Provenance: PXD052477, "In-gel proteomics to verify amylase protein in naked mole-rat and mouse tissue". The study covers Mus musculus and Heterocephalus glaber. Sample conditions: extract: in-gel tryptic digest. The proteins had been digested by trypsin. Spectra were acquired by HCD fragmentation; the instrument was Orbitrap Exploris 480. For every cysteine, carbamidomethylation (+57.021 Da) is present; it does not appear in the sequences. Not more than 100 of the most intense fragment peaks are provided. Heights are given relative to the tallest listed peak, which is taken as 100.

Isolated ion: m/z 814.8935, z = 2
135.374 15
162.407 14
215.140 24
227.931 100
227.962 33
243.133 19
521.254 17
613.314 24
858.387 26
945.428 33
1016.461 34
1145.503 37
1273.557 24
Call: ELLQEASAEHSCVR
Estimated confidence: high
Modifications: only the fixed ones | Molecular formula: C66H109N21O25S | Matched intensity: 60% | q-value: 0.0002 | Source protein: medium-chain acyl-CoA ligase (Acsm5, A0AAX6R010) | Position in protein: 205-218 | Taxon: Heterocephalus glaber | Precursor neutral mass: 1627.772 Da
Labelled peaks: 521.25 y4 | 858.39 y7 | 945.43 y8 | 1016.46 y9 | 1145.50 y10 | 1273.56 y11 | 243.13 b2 | 613.31 b5 | 215.14 a2